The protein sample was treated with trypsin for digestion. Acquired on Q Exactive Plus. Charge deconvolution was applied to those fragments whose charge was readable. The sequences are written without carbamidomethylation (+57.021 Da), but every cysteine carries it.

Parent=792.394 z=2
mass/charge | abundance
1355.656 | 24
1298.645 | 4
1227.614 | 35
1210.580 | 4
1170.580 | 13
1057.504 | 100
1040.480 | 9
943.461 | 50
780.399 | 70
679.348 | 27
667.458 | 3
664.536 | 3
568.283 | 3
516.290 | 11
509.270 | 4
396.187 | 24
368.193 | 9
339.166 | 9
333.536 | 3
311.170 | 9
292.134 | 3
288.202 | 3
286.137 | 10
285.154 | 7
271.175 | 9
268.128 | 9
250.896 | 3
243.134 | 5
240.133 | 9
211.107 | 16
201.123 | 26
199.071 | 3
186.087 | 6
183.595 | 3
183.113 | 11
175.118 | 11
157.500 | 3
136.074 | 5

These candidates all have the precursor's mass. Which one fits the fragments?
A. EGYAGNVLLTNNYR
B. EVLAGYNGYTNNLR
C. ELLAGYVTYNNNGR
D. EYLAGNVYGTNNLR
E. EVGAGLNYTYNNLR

Option E, EVGAGLNYTYNNLR. Matched b and y ions per candidate: 2 for A, 5 for B, 2 for C, 3 for D and 12 for E.

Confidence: 0.99
Peak labels:
immonium Y 136.074
y(1) 175.118
internal GAG 186.087
a(2) 201.123
b(2)-H2O 211.107
b(3)-H2O 268.128
y(2)-NH3 271.175
internal GLN 285.154
b(3) 286.137
y(2) 288.202
b(4)-H2O 339.166
b(5)-H2O 396.187
b(6)-H2O 509.270
y(4) 516.290
y(5) 679.348
y(6) 780.399
y(7) 943.461
y(8)-NH3 1040.480
y(8) 1057.504
y(9) 1170.580
y(10)-NH3 1210.580
y(10) 1227.614
y(11) 1298.645
y(12) 1355.656